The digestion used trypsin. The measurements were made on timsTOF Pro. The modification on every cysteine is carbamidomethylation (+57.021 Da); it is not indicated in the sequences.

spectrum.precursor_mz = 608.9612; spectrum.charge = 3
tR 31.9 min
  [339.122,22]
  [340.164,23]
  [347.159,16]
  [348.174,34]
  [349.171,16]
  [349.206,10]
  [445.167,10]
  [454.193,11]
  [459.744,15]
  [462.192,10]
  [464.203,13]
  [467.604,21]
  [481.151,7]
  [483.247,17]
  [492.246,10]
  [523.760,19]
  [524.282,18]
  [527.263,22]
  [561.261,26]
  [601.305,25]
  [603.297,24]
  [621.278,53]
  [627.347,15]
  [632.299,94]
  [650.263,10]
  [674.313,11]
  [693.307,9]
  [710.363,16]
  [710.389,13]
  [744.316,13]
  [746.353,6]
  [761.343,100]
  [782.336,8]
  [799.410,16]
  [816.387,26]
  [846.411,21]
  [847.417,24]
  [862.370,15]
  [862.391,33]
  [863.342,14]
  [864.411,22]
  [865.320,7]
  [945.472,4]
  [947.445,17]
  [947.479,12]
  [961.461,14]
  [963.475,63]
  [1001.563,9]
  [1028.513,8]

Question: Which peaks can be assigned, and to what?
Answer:
* 462.192 = y4
* 561.261 = y5 +V
* 632.299 = y6 +A
* 761.343 = y7 +E
* 862.391 = y8 +T
* 961.461 = y9 +V
* 492.246 = b4
* 864.411 = b8
* 963.475 = b9 +V
* 445.167 = y4-NH3
* 744.316 = y7-NH3
* 674.313 = b6-H2O
* 945.472 = b9-H2O
* 523.760 = b10-H2O(2+)

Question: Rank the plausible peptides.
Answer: KYEAEAATVTEAVN(+0.98)GDR [0.90]

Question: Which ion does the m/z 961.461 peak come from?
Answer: mz=961.461; ion=y9; description=the last 9 residues (VTEAVNGDR), charge 1+